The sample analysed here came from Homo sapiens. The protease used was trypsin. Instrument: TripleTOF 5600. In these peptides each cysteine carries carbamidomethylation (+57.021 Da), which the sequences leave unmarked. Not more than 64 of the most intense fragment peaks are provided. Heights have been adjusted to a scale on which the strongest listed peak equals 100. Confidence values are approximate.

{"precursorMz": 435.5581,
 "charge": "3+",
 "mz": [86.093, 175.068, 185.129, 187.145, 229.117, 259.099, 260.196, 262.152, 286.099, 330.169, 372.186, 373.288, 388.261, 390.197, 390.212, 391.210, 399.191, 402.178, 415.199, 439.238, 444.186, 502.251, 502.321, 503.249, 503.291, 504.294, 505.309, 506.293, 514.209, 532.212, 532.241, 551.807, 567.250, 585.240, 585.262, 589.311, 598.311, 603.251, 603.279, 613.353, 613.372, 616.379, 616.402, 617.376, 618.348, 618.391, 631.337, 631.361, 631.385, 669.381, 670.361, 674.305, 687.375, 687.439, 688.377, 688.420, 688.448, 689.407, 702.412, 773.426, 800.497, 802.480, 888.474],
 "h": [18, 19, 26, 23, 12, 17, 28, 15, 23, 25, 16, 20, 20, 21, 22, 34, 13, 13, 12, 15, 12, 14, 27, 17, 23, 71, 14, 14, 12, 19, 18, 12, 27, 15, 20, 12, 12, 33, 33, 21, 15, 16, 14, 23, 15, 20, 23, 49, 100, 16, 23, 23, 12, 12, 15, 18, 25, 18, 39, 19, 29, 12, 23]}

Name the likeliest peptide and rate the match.
#1 DSTLDAAEEIIK (secure, 99%)

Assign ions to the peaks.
{"631.361": "y5", "702.412": "y6", "603.251": "b6", "260.196": "y2", "502.321": "y4", "330.169": "int(TLD)", "286.099": "b3-H2O", "674.305": "b7", "888.474": "y8", "187.145": "y3(2+)", "613.353": "y5-H2O", "373.288": "y3", "585.262": "b6-H2O", "175.068": "a2", "773.426": "y7", "399.191": "b4-H2O", "514.209": "b5-H2O", "551.807": "y10(2+)"}

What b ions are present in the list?
b6 and b7.

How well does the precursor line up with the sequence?
The calculated m/z comes out at 435.5575, for an error of +1.3 ppm.